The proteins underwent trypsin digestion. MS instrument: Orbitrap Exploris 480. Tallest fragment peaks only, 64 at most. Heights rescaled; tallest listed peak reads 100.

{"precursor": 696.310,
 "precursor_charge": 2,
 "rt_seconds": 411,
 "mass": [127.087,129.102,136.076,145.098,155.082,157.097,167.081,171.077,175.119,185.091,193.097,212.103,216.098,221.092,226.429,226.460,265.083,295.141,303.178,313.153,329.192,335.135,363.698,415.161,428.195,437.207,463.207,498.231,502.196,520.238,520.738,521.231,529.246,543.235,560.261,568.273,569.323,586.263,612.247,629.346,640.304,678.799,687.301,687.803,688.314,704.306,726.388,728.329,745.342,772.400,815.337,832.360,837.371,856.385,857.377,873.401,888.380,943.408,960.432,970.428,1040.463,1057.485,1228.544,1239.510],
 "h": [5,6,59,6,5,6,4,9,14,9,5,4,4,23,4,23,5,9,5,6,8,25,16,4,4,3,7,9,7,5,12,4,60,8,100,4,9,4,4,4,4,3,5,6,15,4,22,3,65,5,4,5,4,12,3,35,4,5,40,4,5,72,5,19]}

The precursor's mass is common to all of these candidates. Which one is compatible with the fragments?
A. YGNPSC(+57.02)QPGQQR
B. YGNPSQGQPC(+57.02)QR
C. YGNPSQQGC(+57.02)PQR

B, namely YGNPSQGQPC(+57.02)QR. Number of matched b and y ions: 11 for A, 17 for B and 14 for C.

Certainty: near certain, 99%
Peak identities: y4 at 560.261 | y9 at 1057.485 | y6 at 745.342 | y9++ at 529.246 | Y immonium at 136.076 | y8 at 960.432 | y7 at 873.401 | b3 at 335.135 | b2 at 221.092 | y5 at 688.314 | y1 at 175.119 | y9-NH3++ at 520.738 | internal-PSQGQ at 498.231 | internal-PSQ-H2O at 295.141 | internal-PS at 185.091 | y4-NH3 at 543.235 | b5-NH3 at 502.196 | y3 at 463.207 | internal-PSQ at 313.153 | precursor-NH3++ at 687.803 | internal-PS-CO at 157.097 | b8 at 832.360 | y11 at 1228.544 | y8-NH3 at 943.408 | y2 at 303.178 | y9-NH3 at 1040.463 | y9-H2O++ at 520.238 | precursor-H2O++ at 687.301 | a2 at 193.097 | b8-NH3 at 815.337 | internal-PS-H2O at 167.081 | internal-NP at 212.103 | y10++ at 586.263 | internal-SQ at 216.098 | b7 at 704.306 | b4-NH3 at 415.161 | y7++ at 437.207